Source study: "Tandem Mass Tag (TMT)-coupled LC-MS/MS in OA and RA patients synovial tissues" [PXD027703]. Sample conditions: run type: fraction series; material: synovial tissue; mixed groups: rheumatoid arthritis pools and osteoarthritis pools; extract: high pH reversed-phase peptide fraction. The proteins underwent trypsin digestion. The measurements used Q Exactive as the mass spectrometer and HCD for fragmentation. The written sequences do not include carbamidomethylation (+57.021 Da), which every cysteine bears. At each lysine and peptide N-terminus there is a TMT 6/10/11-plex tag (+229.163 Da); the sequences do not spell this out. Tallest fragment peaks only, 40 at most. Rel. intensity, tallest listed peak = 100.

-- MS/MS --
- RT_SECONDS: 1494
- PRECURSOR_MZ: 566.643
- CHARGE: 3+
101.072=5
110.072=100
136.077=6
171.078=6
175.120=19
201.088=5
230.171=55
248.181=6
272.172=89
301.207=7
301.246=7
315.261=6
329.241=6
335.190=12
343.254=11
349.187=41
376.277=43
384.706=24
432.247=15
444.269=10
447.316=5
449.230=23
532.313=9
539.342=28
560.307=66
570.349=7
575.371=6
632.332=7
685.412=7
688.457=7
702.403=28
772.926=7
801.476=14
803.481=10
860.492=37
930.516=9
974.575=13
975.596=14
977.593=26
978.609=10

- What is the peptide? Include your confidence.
  AMQHAEVYYK
Match confidence: 99%
Alternative assignments: none close

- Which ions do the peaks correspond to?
  101.072: Q immonium
110.072: H immonium
136.077: Y immonium
201.088: internal-AE
230.171: whole tag
301.207: b1
349.187: b4(2+)
376.277: y1
384.706: b5(2+)
432.247: b2
449.230: b6(2+)
532.313: a3
539.342: y2
560.307: b3
702.403: y3
801.476: y4
930.516: y5